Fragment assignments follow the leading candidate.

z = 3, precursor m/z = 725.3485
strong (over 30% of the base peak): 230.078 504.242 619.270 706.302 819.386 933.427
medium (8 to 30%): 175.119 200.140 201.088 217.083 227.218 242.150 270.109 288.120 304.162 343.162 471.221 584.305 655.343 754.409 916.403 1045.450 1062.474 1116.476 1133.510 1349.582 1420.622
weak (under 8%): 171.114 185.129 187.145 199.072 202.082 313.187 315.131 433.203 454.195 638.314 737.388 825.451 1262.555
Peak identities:
171.114,internal AV
175.119,y1
185.129,internal LA
199.072,internal SE-18
201.088,internal EA
202.082,a2
217.083,internal SE
230.078,b2
242.150,internal LQ
270.109,internal ASE-18
288.120,internal ASE
304.162,y2
313.187,internal QLA
315.131,internal AEN
343.162,b3
433.203,y3
454.195,b4-17
471.221,b4
504.242,y4
584.305,b5
619.270,y5
638.314,b6-17
655.343,b6
706.302,y6
737.388,b7-17
754.409,b7
819.386,y7
825.451,b8
916.403,y8-17
933.427,y8
1045.450,y9-17
1062.474,y9
1116.476,y10-17
1133.510,y10
1262.555,y11
1349.582,y12
1420.622,y13
Candidate sequences:
1. NDLQLAVASEAENLSDAEER, high, 99%
PTMs: none
Theoretical neutral mass: 2173.0135 Da
Matched intensity: 96%
Bonds covered: 18 of 19
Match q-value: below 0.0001

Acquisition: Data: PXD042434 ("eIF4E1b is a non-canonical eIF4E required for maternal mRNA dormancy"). Sample from Danio rerio. Proteins were proteolysed with trypsin. The method of fragmentation was HCD.